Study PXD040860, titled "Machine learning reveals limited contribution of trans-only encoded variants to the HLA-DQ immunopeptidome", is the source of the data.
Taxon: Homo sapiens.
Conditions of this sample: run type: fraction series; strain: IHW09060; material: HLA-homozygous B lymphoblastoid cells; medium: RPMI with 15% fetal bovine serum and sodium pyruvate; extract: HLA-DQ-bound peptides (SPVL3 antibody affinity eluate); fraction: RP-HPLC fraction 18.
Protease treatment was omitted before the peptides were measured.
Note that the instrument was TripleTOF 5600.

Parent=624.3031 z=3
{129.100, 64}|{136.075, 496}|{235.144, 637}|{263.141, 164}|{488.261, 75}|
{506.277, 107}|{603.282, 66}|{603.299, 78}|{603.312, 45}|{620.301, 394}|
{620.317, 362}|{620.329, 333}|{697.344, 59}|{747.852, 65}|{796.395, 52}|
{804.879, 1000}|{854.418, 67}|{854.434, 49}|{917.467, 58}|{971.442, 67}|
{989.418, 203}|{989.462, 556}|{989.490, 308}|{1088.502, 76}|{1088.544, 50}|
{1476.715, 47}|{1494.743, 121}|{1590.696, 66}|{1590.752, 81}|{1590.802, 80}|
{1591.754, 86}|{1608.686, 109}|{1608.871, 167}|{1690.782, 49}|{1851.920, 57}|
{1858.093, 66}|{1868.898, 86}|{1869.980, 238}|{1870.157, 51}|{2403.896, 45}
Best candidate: YVGGTMVRSGQDPYARN [90%]
Mods: none
Calculated monoisotopic mass: 1869.8792 Da
Intensity explained: 59%
Source protein: Polypeptide N-acetylgalactosaminyltransferase 2 (GALNT2, Q10471)
Residues: 86-102
Taxon: Homo sapiens
Stretches of unproven order: M6-D12, P13-N17
Peak identities:
immonium Y: 136.08
a2: 235.14
b2: 263.14
internal TMVR: 488.26
y5-NH3: 603.28
y5: 620.32
y12²⁺: 697.34
y13²⁺: 747.85
y15-NH3²⁺: 796.40
y15²⁺: 804.88
y16²⁺: 854.42
y9-H2O: 989.46
y13-H2O: 1476.72
y13: 1494.74
y15-H2O: 1590.75
y15-NH3: 1591.75
y16-NH3: 1690.78